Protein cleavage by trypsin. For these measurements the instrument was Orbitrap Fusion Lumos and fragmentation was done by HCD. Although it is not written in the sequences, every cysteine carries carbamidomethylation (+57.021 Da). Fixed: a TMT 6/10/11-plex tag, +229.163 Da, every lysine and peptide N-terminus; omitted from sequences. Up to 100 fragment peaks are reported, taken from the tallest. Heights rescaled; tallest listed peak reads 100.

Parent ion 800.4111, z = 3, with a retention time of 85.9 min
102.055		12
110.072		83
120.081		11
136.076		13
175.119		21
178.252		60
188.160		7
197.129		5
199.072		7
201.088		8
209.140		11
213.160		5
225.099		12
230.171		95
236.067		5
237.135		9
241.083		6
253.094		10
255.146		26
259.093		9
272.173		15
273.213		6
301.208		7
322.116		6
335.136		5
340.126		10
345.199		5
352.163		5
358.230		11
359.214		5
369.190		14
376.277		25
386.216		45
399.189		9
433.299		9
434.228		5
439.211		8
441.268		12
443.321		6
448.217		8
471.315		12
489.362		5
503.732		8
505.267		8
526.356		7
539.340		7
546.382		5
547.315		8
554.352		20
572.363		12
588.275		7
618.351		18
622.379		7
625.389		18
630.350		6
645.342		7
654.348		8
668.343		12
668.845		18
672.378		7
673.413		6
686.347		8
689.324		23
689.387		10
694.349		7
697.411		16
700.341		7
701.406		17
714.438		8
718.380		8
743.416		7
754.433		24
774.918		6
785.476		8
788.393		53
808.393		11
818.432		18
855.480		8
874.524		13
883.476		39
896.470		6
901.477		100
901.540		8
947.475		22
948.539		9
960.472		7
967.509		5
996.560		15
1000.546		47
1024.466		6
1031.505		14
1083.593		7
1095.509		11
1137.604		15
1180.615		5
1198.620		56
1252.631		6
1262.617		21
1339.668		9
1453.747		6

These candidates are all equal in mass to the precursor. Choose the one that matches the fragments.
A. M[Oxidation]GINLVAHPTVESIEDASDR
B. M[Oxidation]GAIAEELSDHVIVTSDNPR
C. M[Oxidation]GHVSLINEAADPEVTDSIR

B.

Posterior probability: 99%
Labelled peaks:
901.477	y8
230.171	whole tag
110.072	imm(H)
1198.620	b10-CH4SO
788.393	y7
1000.546	y9
386.216	y3
883.476	b7-CH4SO
255.146	y2-NH3
754.433	b6-CH4SO
689.324	y6
947.475	b7
175.119	y1
1262.617	b10
554.352	b4-CH4SO
625.389	b5-CH4SO
618.351	b4
818.432	b6
272.173	y2
1137.604	y10
996.560	b8-CH4SO
369.190	y3-NH3
102.055	imm(E)
225.099	int. DH-CO
441.268	b3-CH4SO
209.140	int. HV-CO
689.387	b5
253.094	int. DH
340.126	int. SDH
1339.668	y12
237.135	int. HV
259.093	int. EE
505.267	b3
201.088	int. AE
1083.593	b9-CH4SO
588.275	y5
700.341	b11++
241.083	int. EE-H2O
1252.631	y11
322.116	int. SDH-H2O
434.228	b2
213.160	int. VI
352.163	int. DHV